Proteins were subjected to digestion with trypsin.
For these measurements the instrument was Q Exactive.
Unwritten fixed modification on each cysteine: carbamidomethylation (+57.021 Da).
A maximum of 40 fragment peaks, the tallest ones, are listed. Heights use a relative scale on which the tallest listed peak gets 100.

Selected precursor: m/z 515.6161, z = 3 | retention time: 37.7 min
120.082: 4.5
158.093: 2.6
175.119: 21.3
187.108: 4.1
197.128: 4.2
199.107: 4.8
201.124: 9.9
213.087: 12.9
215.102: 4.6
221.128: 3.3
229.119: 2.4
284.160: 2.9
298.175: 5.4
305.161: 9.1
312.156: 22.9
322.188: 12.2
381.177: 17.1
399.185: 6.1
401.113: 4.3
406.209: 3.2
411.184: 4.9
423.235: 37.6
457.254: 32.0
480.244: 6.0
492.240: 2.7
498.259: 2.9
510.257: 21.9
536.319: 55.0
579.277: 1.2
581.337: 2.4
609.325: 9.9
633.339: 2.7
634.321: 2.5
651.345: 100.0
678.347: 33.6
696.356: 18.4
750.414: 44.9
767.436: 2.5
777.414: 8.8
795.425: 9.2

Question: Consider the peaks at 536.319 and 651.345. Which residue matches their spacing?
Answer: Difference 115.026, in line with aspartate (D) (residue mass 115.027).

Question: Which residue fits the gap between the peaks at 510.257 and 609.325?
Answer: The observed gap, 99.068, agrees with the residue mass of valine (V), 99.068.

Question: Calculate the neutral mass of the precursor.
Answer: Neutral mass = 3 × (m/z − 1.00728) = 1543.826 Da.

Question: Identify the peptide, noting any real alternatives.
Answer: VPTPDVSVVDLTFR, high

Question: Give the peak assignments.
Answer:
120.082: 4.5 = F immonium
158.093: 2.6 = y1-NH3
175.119: 21.3 = y1
187.108: 4.1 = int. VS
197.128: 4.2 = b2
199.107: 4.8 = int. PT
201.124: 9.9 = int. DL-CO
213.087: 12.9 = int. PD
215.102: 4.6 = int. DV
221.128: 3.3 = ?
229.119: 2.4 = int. DL
284.160: 2.9 = ?
298.175: 5.4 = b3
305.161: 9.1 = y2-NH3
312.156: 22.9 = int. PDV
322.188: 12.2 = y2
381.177: 17.1 = ?
399.185: 6.1 = int. PDVS
401.113: 4.3 = ?
406.209: 3.2 = y3-NH3
411.184: 4.9 = int. PTPD
423.235: 37.6 = y3
457.254: 32.0 = ?
480.244: 6.0 = ?
492.240: 2.7 = b5-H2O
498.259: 2.9 = int. PDVSV
510.257: 21.9 = b5
536.319: 55.0 = y4
579.277: 1.2 = ?
581.337: 2.4 = ?
609.325: 9.9 = b6
633.339: 2.7 = y5-H2O
634.321: 2.5 = y5-NH3
651.345: 100.0 = y5
678.347: 33.6 = b7-H2O
696.356: 18.4 = b7
750.414: 44.9 = y6
767.436: 2.5 = ?
777.414: 8.8 = b8-H2O
795.425: 9.2 = b8

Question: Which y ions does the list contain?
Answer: y1, y2, y3, y4, y5 and y6.

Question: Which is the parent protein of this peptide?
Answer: Glyceraldehyde-3-phosphate dehydrogenase (LMXM_29_2980, E9B170), residues 251 to 264.

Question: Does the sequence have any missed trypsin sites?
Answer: The peptide contains none.

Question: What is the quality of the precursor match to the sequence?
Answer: The expected m/z is 515.6155, making the error +1.2 ppm.